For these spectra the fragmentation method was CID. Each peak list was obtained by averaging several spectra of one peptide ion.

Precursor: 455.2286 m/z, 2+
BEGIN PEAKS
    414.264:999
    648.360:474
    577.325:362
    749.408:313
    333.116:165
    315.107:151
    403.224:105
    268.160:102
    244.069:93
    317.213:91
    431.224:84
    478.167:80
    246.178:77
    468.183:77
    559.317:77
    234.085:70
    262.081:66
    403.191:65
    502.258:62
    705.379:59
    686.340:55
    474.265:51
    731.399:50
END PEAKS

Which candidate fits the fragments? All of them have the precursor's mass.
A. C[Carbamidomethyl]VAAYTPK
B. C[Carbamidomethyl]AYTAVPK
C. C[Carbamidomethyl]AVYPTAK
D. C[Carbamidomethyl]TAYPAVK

Answer: D, C[Carbamidomethyl]TAYPAVK.

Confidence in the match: very strong, 99%
Fragment ions:
mz,ion
234.085,a2
244.069,b2-H2O
246.178,y2
262.081,b2
268.160,PAV internal
315.107,b3-H2O
317.213,y3
333.116,b3
403.191,AYPA internal
414.264,y4
431.224,YPAV internal
478.167,b4-H2O
577.325,y5
648.360,y6
731.399,y7-H2O
749.408,y7